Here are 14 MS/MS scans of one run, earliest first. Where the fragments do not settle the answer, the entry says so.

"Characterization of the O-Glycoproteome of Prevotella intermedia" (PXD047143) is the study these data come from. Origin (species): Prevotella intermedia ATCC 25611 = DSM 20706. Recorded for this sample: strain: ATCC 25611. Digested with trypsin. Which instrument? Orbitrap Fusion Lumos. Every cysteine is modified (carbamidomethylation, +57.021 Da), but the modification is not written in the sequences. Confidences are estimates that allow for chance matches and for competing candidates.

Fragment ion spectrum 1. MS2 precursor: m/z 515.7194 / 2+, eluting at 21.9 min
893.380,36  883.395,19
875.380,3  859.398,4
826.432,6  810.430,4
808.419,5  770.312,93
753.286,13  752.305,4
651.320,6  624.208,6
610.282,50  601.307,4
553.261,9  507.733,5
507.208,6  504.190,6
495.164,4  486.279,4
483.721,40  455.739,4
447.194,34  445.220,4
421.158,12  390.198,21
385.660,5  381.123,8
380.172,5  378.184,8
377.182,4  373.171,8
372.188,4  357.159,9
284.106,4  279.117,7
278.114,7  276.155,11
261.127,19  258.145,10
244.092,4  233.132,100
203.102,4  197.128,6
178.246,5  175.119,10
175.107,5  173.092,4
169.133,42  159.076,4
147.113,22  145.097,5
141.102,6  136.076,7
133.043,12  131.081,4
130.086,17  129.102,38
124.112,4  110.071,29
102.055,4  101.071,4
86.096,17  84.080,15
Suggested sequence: M[Oxidation]LCGYNEK - 0.99
Labelled peaks:
| m/z | ion |
|---|---|
| 84.08 | immonium K-NH3 |
| 86.10 | immonium L/I |
| 102.06 | immonium E |
| 129.10 | y1-H2O+ |
| 130.09 | y1-NH3+ |
| 133.04 | immonium C(cam) |
| 136.08 | immonium Y |
| 147.11 | y1+ |
| 197.13 | b2-CH4SO+ |
| 233.13 | a2+ |
| 244.09 | NE internal |
| 258.15 | y2-H2O+ |
| 261.13 | b2+ |
| 276.16 | y2+ |
| 278.11 | YN internal |
| 357.16 | b3-CH4SO+ |
| 372.19 | y3-H2O+ |
| 373.17 | y3-NH3+ |
| 381.12 | CGY internal |
| 385.66 | y6++ |
| 390.20 | y3+ |
| 421.16 | b3+ |
| 483.72 | precursor-CH4SO++ |
| 495.16 | CGYN internal |
| 507.21 | precursor-NH3++ |
| 553.26 | y4+ |
| 610.28 | y5+ |
| 752.31 | y6-H2O+ |
| 753.29 | y6-NH3+ |
| 770.31 | y6+ |
| 883.40 | y7+ |

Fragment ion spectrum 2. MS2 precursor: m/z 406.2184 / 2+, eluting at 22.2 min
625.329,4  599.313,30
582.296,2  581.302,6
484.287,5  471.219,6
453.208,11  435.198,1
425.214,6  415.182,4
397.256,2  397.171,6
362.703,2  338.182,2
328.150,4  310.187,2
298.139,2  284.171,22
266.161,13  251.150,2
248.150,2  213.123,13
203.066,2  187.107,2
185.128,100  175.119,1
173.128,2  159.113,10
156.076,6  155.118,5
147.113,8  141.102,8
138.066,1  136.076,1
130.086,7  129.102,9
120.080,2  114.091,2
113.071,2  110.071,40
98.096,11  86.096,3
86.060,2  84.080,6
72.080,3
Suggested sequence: [Delta:H(2)C(2)]-SVDSIHK - 0.65; or none of these - 0.35
Labelled peaks:
| m/z | ion |
|---|---|
| 72.08 | immonium V |
| 84.08 | immonium K-NH3 |
| 86.06 | a1+ |
| 86.10 | immonium L/I |
| 110.07 | immonium H |
| 129.10 | y1-H2O+ |
| 130.09 | y1-NH3+ |
| 147.11 | y1+ |
| 185.13 | a2+ |
| 203.07 | DS internal |
| 213.12 | b2+ |
| 251.15 | IH internal |
| 266.16 | y2-H2O+ |
| 284.17 | y2+ |
| 328.15 | b3+ |
| 338.18 | SIH internal |
| 397.17 | b4-H2O+ |
| 397.26 | y3+ |
| 415.18 | b4+ |
| 453.21 | DSIH internal |
| 484.29 | y4+ |
| 581.30 | y5-H2O+ |
| 599.31 | y5+ |

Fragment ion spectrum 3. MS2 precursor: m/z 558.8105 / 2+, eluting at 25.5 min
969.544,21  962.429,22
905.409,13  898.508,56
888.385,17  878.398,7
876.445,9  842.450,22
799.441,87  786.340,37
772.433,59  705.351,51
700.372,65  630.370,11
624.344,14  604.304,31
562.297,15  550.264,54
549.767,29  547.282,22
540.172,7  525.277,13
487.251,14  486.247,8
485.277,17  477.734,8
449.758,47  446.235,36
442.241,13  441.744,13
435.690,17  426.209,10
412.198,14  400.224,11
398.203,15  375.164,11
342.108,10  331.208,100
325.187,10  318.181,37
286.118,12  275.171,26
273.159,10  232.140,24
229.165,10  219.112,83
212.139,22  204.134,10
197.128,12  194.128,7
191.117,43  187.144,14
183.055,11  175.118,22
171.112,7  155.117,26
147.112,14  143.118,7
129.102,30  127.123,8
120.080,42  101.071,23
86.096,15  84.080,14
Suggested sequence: FAVVGRPN[Deamidated]AGK - 0.95
Labelled peaks:
| m/z | ion |
|---|---|
| 84.08 | immonium K-NH3 |
| 120.08 | immonium F |
| 129.10 | y1-H2O+ |
| 147.11 | y1+ |
| 191.12 | a2+ |
| 204.13 | y2+ |
| 219.11 | b2+ |
| 275.17 | y3+ |
| 318.18 | b3+ |
| 400.22 | y8++ |
| 426.21 | GRPN[Deamidated] internal |
| 449.76 | y9++ |
| 485.28 | y10++ |
| 487.25 | y5+ |
| 630.37 | b6+ |
| 700.37 | y7+ |
| 799.44 | y8+ |
| 842.45 | b8+ |
| 898.51 | y9+ |
| 969.54 | y10+ |

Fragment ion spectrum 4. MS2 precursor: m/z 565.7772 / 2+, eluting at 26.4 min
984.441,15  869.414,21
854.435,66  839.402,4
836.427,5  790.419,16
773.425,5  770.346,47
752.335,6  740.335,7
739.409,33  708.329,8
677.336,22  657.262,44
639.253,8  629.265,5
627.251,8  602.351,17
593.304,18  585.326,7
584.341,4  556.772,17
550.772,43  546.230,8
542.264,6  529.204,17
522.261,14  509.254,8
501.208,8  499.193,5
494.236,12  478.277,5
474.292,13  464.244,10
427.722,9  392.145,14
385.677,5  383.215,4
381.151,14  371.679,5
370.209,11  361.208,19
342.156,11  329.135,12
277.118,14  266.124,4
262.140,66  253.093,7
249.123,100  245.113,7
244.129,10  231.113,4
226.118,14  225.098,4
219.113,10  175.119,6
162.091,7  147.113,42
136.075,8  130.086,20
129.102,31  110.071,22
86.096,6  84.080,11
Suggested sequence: [Delta:H(2)C(2)]-SYDHQLVDK - 0.85; or none of these - 0.15
Labelled peaks:
| m/z | ion |
|---|---|
| 84.08 | immonium K-NH3 |
| 86.10 | immonium L/I |
| 110.07 | immonium H |
| 129.10 | y1-H2O+ |
| 130.09 | y1-NH3+ |
| 136.08 | immonium Y |
| 147.11 | y1+ |
| 225.10 | DH-CO internal |
| 244.13 | y2-H2O+ |
| 245.11 | y2-NH3+ |
| 249.12 | a2+ |
| 253.09 | DH internal |
| 262.14 | y2+ |
| 266.12 | HQ internal |
| 277.12 | b2+ |
| 329.14 | b5++ |
| 361.21 | y3+ |
| 370.21 | y6++ |
| 381.15 | DHQ internal |
| 385.68 | b6++ |
| 392.15 | b3+ |
| 427.72 | y7++ |
| 474.29 | y4+ |
| 478.28 | HQLV internal |
| 494.24 | DHQL internal |
| 501.21 | a4+ |
| 509.25 | y8++ |
| 529.20 | b4+ |
| 556.77 | precursor-H2O++ |
| 584.34 | y5-H2O+ |
| 585.33 | y5-NH3+ |
| 602.35 | y5+ |
| 629.27 | a5+ |
| 639.25 | b5-H2O+ |
| 657.26 | b5+ |
| 739.41 | y6+ |
| 752.34 | b6-H2O+ |
| 770.35 | b6+ |
| 836.43 | y7-H2O+ |
| 854.44 | y7+ |
| 869.41 | b7+ |
| 984.44 | b8+ |

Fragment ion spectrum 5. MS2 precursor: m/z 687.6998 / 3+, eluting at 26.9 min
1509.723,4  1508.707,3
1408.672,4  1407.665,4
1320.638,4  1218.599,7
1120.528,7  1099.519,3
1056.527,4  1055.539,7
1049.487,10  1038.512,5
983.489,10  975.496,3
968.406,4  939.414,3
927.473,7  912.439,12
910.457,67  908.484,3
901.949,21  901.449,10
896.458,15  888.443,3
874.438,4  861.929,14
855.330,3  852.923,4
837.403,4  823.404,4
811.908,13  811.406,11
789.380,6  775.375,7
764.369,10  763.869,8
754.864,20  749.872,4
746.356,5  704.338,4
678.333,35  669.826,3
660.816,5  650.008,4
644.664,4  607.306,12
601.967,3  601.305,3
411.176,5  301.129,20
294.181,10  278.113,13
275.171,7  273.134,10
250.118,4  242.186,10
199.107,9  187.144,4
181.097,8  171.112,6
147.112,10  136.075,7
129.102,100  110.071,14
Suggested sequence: IKPTITSSLAHHE[Methyl]SNHFK - 0.85; or none of these - 0.15
Labelled peaks:
| m/z | ion |
|---|---|
| 110.07 | immonium H |
| 129.10 | y1-H2O+ |
| 147.11 | y1+ |
| 242.19 | b2+ |
| 294.18 | y2+ |
| 607.31 | y16+++ |
| 650.01 | y17+++ |
| 660.82 | y11++ |
| 704.34 | y12++ |
| 746.36 | y13-NH3++ |
| 754.86 | y13++ |
| 775.38 | y6+ |
| 811.41 | y14++ |
| 811.91 | y14++ isotope |
| 852.92 | y15-H2O++ |
| 861.93 | y15++ |
| 901.45 | y16-H2O++ |
| 901.95 | y16-NH3++ |
| 910.46 | y16++ |
| 912.44 | y7+ |
| 1049.49 | y8+ |
| 1120.53 | y9+ |
| 1320.64 | y11+ |
| 1407.67 | y12+ |
| 1408.67 | y12+ isotope |
| 1508.71 | y13+ |
| 1509.72 | y13+ isotope |

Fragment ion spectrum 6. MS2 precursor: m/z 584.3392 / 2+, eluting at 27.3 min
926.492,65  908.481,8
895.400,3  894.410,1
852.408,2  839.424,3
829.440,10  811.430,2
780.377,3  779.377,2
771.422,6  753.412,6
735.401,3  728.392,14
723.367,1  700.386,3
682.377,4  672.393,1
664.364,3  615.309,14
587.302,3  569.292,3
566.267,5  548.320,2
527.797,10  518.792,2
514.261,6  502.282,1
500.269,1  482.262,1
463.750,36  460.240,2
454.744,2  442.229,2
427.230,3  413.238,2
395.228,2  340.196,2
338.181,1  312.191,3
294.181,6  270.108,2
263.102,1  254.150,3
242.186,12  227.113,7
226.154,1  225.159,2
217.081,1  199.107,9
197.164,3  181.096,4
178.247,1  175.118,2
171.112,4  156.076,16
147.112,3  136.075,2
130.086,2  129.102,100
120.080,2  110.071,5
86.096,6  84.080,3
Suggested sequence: IKPTITSSLAH - 0.99
Labelled peaks:
| m/z | ion |
|---|---|
| 84.08 | immonium K-NH3 |
| 86.10 | immonium L/I |
| 110.07 | immonium H |
| 156.08 | y1+ |
| 171.11 | PT-CO internal |
| 181.10 | PT-H2O internal |
| 199.11 | PT internal |
| 225.16 | b2-NH3+ |
| 226.15 | KP internal |
| 227.11 | y2+ |
| 242.19 | b2+ |
| 294.18 | PTI-H2O internal |
| 312.19 | PTI internal |
| 340.20 | y3+ |
| 413.24 | PTIT internal |
| 427.23 | y4+ |
| 454.74 | y9-H2O++ |
| 463.75 | y9++ |
| 500.27 | PTITS internal |
| 514.26 | y5+ |
| 518.79 | y10-H2O++ |
| 527.80 | y10++ |
| 587.30 | PTITSS internal |
| 615.31 | y6+ |
| 728.39 | y7+ |
| 811.43 | y8-H2O+ |
| 829.44 | y8+ |
| 908.48 | y9-H2O+ |
| 926.49 | y9+ |

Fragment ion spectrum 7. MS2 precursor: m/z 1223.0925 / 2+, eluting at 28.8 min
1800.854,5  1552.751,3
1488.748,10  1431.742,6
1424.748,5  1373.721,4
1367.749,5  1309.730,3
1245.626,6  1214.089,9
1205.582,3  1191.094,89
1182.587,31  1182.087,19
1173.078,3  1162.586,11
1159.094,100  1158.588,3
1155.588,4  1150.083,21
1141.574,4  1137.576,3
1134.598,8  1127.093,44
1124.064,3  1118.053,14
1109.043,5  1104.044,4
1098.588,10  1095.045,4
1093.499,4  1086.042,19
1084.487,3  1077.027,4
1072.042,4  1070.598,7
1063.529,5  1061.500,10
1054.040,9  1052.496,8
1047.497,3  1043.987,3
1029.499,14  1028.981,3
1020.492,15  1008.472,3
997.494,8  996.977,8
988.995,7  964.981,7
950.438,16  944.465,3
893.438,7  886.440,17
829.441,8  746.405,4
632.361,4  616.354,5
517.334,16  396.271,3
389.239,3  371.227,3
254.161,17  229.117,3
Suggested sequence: RPGLM[Dioxidation]YTDLVMKDM[Oxidation]NDKEIK - 0.20; or RPGLMYTDLVM[Dioxidation]KDM[Oxidation]NDKEIK - 0.15; or none of these - 0.65
Too few site-determining ions to place the modification firmly.
Labelled peaks, taking the likeliest candidate:
| m/z | ion |
|---|---|
| 254.16 | b2+ |
| 371.23 | y3-H2O+ |
| 389.24 | y3+ |
| 517.33 | y4+ |
| 632.36 | y5+ |
| 746.41 | y6+ |
| 829.44 | y7-CH4SO+ |
| 893.44 | y7+ |
| 944.47 | y8-CH4SO+ |
| 1008.47 | y8+ |
| 1028.98 | b17++ |
| 1061.50 | b9-H2O+ |
| 1084.49 | b18-H2O++ |
| 1093.50 | b18++ |
| 1191.09 | precursor-CH4SO++ |
| 1214.09 | precursor-H2O++ |
| 1552.75 | b13+ |

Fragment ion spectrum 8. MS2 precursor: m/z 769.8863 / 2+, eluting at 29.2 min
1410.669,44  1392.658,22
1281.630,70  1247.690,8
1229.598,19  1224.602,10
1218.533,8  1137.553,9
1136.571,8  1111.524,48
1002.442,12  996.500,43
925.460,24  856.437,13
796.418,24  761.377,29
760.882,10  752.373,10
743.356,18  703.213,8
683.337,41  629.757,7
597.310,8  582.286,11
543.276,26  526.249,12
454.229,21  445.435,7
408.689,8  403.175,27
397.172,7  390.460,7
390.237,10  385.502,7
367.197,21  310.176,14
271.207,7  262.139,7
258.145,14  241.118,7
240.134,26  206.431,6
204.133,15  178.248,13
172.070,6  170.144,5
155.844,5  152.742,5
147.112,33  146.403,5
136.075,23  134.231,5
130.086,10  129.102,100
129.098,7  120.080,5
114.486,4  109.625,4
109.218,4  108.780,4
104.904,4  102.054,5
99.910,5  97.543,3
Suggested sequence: KEGLDAELTQSGYK - 0.99
Labelled peaks:
| m/z | ion |
|---|---|
| 102.05 | immonium E |
| 129.10 | y1-H2O+ |
| 130.09 | y1-NH3+ |
| 136.08 | immonium Y |
| 147.11 | y1+ |
| 240.13 | b2-H2O+ |
| 241.12 | b2-NH3+ |
| 258.15 | b2+ |
| 310.18 | y2+ |
| 367.20 | y3+ |
| 454.23 | y4+ |
| 526.25 | b5-NH3+ |
| 543.28 | b5+ |
| 582.29 | y5+ |
| 683.34 | y6+ |
| 743.36 | b7+ |
| 760.88 | precursor-H2O++ |
| 761.38 | precursor-NH3++ |
| 796.42 | y7+ |
| 856.44 | b8+ |
| 925.46 | y8+ |
| 996.50 | y9+ |
| 1111.52 | y10+ |
| 1224.60 | y11+ |
| 1229.60 | b12+ |
| 1281.63 | y12+ |
| 1392.66 | b13+ |
| 1410.67 | y13+ |

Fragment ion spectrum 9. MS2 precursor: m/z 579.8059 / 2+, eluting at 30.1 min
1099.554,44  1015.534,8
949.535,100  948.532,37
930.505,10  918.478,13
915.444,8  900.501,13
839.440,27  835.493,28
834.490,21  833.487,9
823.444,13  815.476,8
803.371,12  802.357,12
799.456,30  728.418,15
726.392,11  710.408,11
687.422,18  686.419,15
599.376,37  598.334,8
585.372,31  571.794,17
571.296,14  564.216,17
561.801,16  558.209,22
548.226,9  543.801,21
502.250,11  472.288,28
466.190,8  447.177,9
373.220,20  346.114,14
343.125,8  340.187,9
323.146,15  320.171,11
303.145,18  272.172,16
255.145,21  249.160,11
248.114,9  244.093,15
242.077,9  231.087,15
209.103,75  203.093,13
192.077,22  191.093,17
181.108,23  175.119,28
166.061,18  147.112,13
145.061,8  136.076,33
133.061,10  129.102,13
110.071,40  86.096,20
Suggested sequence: YRP[Oxidation]QFYLR - 0.40; or none of these - 0.60
Labelled peaks:
| m/z | ion |
|---|---|
| 86.10 | immonium L/I |
| 136.08 | immonium Y |
| 175.12 | y1+ |
| 303.15 | b2-NH3+ |
| 320.17 | b2+ |
| 571.30 | precursor-NH3++ |
| 571.79 | precursor-NH3++ isotope |
| 598.33 | y4+ |
| 726.39 | y5+ |
| 839.44 | y6+ |

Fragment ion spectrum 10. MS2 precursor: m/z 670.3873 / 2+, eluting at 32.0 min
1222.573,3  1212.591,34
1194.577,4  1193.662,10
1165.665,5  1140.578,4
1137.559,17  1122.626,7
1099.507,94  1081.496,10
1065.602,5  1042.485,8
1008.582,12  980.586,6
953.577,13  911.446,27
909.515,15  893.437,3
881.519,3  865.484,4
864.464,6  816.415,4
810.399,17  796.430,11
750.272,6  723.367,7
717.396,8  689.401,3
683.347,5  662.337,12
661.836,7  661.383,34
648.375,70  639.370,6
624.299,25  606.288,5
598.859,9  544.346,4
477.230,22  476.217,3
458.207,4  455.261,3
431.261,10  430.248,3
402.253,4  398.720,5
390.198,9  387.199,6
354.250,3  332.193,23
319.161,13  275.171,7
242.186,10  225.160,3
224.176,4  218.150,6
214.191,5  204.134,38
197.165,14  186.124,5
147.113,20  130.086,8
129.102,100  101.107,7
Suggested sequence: [Acetyl]-TSRPAQLLVGGAK - 0.65; or none of these - 0.35
Labelled peaks:
| m/z | ion |
|---|---|
| 101.11 | immonium K |
| 129.10 | y1-H2O+ |
| 130.09 | y1-NH3+ |
| 147.11 | y1+ |
| 218.15 | y2+ |
| 275.17 | y3+ |
| 332.19 | y4+ |
| 387.20 | b3+ |
| 398.72 | b7++ |
| 431.26 | y5+ |
| 455.26 | b8++ |
| 544.35 | y6+ |
| 598.86 | y12++ |
| 661.38 | precursor-H2O++ |
| 683.35 | b6+ |
| 796.43 | b7+ |
| 881.52 | a8+ |
| 909.52 | b8+ |
| 953.58 | y10+ |
| 980.59 | a9+ |
| 1008.58 | b9+ |
| 1065.60 | b10+ |
| 1122.63 | b11+ |
| 1165.67 | a12+ |
| 1193.66 | b12+ |

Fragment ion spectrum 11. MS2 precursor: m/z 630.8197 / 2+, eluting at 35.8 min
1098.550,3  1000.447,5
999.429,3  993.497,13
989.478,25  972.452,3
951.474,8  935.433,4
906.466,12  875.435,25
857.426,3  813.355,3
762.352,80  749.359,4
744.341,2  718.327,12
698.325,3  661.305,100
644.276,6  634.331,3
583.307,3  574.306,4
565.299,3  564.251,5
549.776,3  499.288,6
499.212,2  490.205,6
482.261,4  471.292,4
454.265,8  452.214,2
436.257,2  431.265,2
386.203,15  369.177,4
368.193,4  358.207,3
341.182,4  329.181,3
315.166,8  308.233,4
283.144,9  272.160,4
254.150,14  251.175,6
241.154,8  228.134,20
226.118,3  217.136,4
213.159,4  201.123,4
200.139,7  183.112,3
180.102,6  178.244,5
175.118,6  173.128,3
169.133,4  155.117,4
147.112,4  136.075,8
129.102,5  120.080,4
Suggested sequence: ASLNITPGW[Dioxidation]NR - 0.85; or none of these - 0.15
Labelled peaks:
| m/z | ion |
|---|---|
| 173.13 | SL-CO internal |
| 175.12 | y1+ |
| 183.11 | SL-H2O internal |
| 200.14 | LN-CO internal |
| 201.12 | SL internal |
| 228.13 | LN internal |
| 254.15 | b3-H2O+ |
| 272.16 | b3+ |
| 315.17 | SLN internal |
| 329.18 | NIT internal |
| 358.21 | a4+ |
| 368.19 | b4-H2O+ |
| 369.18 | b4-NH3+ |
| 386.20 | b4+ |
| 471.29 | a5+ |
| 482.26 | b5-NH3+ |
| 490.21 | y3-NH3+ |
| 499.29 | b5+ |
| 564.25 | y4+ |
| 583.31 | b6-NH3+ |
| 644.28 | y5-NH3+ |
| 661.31 | y5+ |
| 744.34 | y6-H2O+ |
| 762.35 | y6+ |
| 857.43 | y7-H2O+ |
| 875.44 | y7+ |
| 972.45 | y8-NH3+ |
| 989.48 | y8+ |

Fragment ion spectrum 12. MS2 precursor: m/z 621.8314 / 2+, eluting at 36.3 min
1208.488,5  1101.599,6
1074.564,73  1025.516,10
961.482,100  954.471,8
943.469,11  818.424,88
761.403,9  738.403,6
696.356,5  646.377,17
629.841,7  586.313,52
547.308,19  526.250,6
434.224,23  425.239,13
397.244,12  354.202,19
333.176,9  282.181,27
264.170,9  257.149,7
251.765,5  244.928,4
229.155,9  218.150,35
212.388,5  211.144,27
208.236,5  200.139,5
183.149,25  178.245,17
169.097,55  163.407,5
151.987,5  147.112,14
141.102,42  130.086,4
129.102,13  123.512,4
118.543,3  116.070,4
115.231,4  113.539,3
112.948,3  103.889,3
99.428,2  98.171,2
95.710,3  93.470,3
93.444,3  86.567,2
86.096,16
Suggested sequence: APLE[Methyl]GDVITDAK - 0.90
Labelled peaks:
| m/z | ion |
|---|---|
| 86.10 | immonium L/I |
| 129.10 | y1-H2O+ |
| 130.09 | y1-NH3+ |
| 141.10 | a2+ |
| 147.11 | y1+ |
| 169.10 | b2+ |
| 183.15 | PL-CO internal |
| 200.14 | y2-H2O+ |
| 211.14 | PL internal |
| 218.15 | y2+ |
| 229.16 | LE[Methyl]-CO internal |
| 257.15 | LE[Methyl] internal |
| 264.17 | b3-H2O+ |
| 282.18 | b3+ |
| 333.18 | y3+ |
| 354.20 | PLE[Methyl] internal |
| 397.24 | a4+ |
| 425.24 | b4+ |
| 434.22 | y4+ |
| 526.25 | PLE[Methyl]GD internal |
| 547.31 | y5+ |
| 586.31 | y11++ |
| 646.38 | y6+ |
| 696.36 | b7+ |
| 761.40 | y7+ |
| 818.42 | y8+ |
| 943.47 | y9-H2O+ |
| 961.48 | y9+ |
| 1025.52 | b10+ |
| 1074.56 | y10+ |

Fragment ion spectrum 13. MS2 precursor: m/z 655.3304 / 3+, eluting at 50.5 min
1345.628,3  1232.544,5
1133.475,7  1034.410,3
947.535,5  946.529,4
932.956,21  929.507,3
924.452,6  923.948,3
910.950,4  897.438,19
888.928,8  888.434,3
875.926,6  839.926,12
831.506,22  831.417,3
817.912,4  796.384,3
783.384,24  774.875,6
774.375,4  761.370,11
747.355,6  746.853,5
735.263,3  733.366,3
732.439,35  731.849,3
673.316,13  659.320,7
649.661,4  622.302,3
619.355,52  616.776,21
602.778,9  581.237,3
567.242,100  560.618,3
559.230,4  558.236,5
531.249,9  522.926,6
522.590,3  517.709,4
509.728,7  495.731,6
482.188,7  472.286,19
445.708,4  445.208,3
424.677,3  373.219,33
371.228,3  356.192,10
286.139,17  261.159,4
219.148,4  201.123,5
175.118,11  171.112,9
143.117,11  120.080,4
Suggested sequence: VADIPLQNEDVLFVPTR, carrying a calcium ion in place of two protons (+37.947 Da) at an undetermined site - 0.90
Labelled peaks:
| m/z | ion |
|---|---|
| 120.08 | immonium F |
| 143.12 | a2+ |
| 171.11 | b2+ |
| 175.12 | y1+ |
| 261.16 | LF internal |
| 286.14 | b3+ |
| 356.19 | y3-NH3+ |
| 373.22 | y3+ |
| 472.29 | y4+ |
| 619.36 | y5+ |
| 732.44 | y6+ |
| 735.26 | PLQNE[Cation:Ca]D internal |
| 774.38 | y13-H2O++ |
| 774.88 | y13-NH3++ |
| 783.38 | y13++ |
| 831.42 | y14-NH3++ |
| 831.51 | y7+ |
| 839.93 | y14++ |
| 888.43 | y15-H2O++ |
| 888.93 | y15-NH3++ |
| 897.44 | y15++ |
| 923.95 | y16-H2O++ |
| 924.45 | y16-NH3++ |
| 929.51 | y8-NH3+ |
| 932.96 | y16++ |
| 946.53 | y8+ |
| 1133.48 | b10+ |
| 1232.54 | b11+ |
| 1345.63 | b12+ |

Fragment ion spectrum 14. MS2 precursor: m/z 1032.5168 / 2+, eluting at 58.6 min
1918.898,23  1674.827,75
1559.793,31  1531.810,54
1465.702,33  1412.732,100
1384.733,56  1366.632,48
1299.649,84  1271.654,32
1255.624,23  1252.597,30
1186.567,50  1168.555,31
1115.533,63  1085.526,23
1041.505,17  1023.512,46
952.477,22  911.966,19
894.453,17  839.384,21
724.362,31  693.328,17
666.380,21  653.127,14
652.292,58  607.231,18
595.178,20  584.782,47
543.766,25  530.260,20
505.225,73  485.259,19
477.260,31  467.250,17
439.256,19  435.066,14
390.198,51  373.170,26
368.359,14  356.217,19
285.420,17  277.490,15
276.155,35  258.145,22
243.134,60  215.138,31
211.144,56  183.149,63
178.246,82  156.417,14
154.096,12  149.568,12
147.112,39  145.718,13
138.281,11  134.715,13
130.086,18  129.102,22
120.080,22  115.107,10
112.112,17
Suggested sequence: [Delta:H(2)C(2)]-FFRPQGYYTLIFDNEK - 0.50; or none of these - 0.50
Labelled peaks:
| m/z | ion |
|---|---|
| 120.08 | immonium F |
| 129.10 | y1-H2O+ |
| 130.09 | y1-NH3+ |
| 147.11 | y1+ |
| 215.14 | TL internal |
| 258.15 | y2-H2O+ |
| 276.16 | y2+ |
| 373.17 | y3-NH3+ |
| 390.20 | y3+ |
| 477.26 | b3+ |
| 505.23 | y4+ |
| 584.78 | b9-H2O++ |
| 652.29 | y5+ |
| 1023.51 | precursor-H2O++ |
| 1085.53 | b8+ |
| 1168.56 | b9-H2O+ |
| 1186.57 | b9+ |
| 1271.65 | a10+ |
| 1299.65 | b10+ |
| 1384.73 | a11+ |
| 1412.73 | b11+ |
| 1531.81 | a12+ |
| 1559.79 | b12+ |
| 1674.83 | b13+ |